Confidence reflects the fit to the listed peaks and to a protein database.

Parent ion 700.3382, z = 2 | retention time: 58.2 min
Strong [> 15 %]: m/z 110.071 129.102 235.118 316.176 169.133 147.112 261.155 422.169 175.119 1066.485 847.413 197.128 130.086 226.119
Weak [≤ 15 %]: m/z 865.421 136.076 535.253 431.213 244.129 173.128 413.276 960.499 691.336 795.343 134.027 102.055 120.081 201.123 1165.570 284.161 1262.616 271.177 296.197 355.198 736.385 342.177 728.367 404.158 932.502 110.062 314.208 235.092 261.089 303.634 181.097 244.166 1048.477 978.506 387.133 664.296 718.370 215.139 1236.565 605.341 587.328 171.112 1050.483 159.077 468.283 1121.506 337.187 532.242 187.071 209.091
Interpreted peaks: E immonium at 102.055 | H immonium at 110.071 | y1-18 at 129.102 | y1-17 at 130.086 | y1 at 147.112 | int(SA) at 159.077 | int(PV-28) at 169.133 | int(PV) at 197.128 | b2 at 235.118 | y2-18 at 244.129 | int(ME) at 261.089 | int(PVS) at 284.161 | b3-18 at 316.176 | int(PVSA) at 355.198 | y3-18 at 404.158 | y3 at 422.169 | int(PVSAL) at 468.283 | y4 at 535.253 | b6-18 at 587.328 | b6 at 605.341 | y5 at 664.296 | p-18^2+ at 691.336 | b7-18 at 718.370 | b7 at 736.385 | y6 at 795.343 | b8-18 at 847.413 | b8 at 865.421 | b9-18 at 960.499 | b9 at 978.506 | y9-18 at 1048.477 | y9 at 1066.485 | y11 at 1262.616
Candidate sequences:
* HPVSALMEIC(cam)N(deam)K (prob. 0.99)
Mods: carbamidomethylation on C10 and deamidation on N11
Formula: C59H98N16O19S2
Calculated monoisotopic mass: 1398.6636 Da
Matched intensity: 71%
Backbone bonds with an ion: 8 of 11
From protein: Protein SON (SON, P18583)
Measured neutral mass: 1398.662 Da
Order not shown by the fragments: S4-L6, C10-N11

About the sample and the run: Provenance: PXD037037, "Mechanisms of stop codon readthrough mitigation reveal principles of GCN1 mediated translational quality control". Species in the dataset: Caenorhabditis elegans and Homo sapiens. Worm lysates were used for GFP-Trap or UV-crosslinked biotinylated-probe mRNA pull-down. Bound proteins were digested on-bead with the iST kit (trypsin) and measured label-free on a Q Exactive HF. The digest was prepared with trypsin. Mass spectrometer Q Exactive HF, fragmentation HCD.